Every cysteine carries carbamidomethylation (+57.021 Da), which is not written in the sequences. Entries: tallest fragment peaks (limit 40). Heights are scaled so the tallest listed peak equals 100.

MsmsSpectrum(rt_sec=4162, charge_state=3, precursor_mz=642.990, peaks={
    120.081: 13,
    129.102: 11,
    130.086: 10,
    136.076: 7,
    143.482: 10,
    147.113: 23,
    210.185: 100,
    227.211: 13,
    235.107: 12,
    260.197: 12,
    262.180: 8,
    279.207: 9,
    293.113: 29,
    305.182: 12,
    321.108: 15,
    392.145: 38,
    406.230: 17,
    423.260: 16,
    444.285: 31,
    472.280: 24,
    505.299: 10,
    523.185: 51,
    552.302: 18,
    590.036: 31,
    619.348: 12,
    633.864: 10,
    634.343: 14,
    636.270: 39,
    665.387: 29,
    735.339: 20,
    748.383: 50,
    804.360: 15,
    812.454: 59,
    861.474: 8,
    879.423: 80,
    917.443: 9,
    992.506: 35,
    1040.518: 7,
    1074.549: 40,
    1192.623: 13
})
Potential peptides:
#1 (+42.01)-DYAMIVSLLMNEVTSAK - 0.85
Modifications: acetylation on the N-terminus
Matched intensity: 53%
Taxon: Caenorhabditis elegans
Neutral mass: 1925.948 Da
Residues whose order the peaks leave open: D1-Y2, S7-L8, S15-A16
Assignments: 129.102 y1-H2O+, 130.086 y1-NH3+, 136.076 Y immonium, 147.113 y1+, 235.107 YA internal, 293.113 a2+, 305.182 y3+, 321.108 b2+, 392.145 b3+, 406.230 y4+, 505.299 y5+, 523.185 b4+, 634.343 y6+, 636.270 b5+, 735.339 b6+, 748.383 y7+, 804.360 b7-H2O+, 879.423 y8+, 917.443 b8-H2O+, 992.506 y9+, 1192.623 y11+

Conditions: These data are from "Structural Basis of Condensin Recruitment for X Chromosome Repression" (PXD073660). Biological source: Caenorhabditis elegans. Experimental condition: treatment: BS3 cross-linking; dose: 0.5 mM BS3; extract: in-gel trypsin digest of cross-linked bands. Proteins were subjected to digestion with trypsin. Measurements were performed with Orbitrap Ascend as the instrument.